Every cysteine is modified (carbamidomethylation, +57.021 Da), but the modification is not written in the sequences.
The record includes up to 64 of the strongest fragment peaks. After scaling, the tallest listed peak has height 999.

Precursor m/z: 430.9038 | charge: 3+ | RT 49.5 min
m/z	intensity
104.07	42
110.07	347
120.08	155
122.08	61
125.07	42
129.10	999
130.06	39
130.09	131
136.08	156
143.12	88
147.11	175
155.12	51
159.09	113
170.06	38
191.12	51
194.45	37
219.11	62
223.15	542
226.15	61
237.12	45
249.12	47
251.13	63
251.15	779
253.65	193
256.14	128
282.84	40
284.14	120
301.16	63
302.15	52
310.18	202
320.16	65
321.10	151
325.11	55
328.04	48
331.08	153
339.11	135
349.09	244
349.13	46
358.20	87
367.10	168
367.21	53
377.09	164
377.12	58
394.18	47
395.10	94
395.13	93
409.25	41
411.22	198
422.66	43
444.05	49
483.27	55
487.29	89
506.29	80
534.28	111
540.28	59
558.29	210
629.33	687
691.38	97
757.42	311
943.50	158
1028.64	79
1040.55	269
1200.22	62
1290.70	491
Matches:
  HLPWKAFTYK: confident
Modifications: none; Molecular formula: C65H91N15O13; Precursor error: -1.9 ppm; Backbone bonds with an ion: 8 of 9; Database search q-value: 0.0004; Neutral mass: 1289.690 Da; Order not fixed by the main ion series: H1-L2
Identified fragments: [(147.11, "y1"), (310.18, "y2"), (411.22, "y3"), (558.29, "y4"), (629.33, "y5"), (757.42, "y6"), (943.50, "y7"), (1040.55, "y8"), (251.15, "b2"), (534.28, "b4"), (367.21, "b6 2+"), (129.10, "y1-H2O"), (130.09, "y1-NH3"), (540.28, "y4-H2O"), (358.20, "b6-H2O 2+"), (223.15, "a2"), (506.29, "a4"), (1290.70, "prec"), (191.12, "int(AF-CO)"), (219.11, "int(AF)"), (249.12, "int(FT)"), (256.14, "int(PW-CO)"), (284.14, "int(PW)"), (302.15, "int(AFT-H2O)"), (320.16, "int(AFT)"), (483.27, "int(PWKA)"), (110.07, "imm. H"), (120.08, "imm. F"), (136.08, "imm. Y"), (159.09, "imm. W")]

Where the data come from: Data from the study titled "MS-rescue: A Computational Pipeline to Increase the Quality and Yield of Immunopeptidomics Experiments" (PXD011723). The sample was taken from Homo sapiens. A protease was not used on the sample before the peptides were measured. Spectrometer: Orbitrap Fusion Lumos.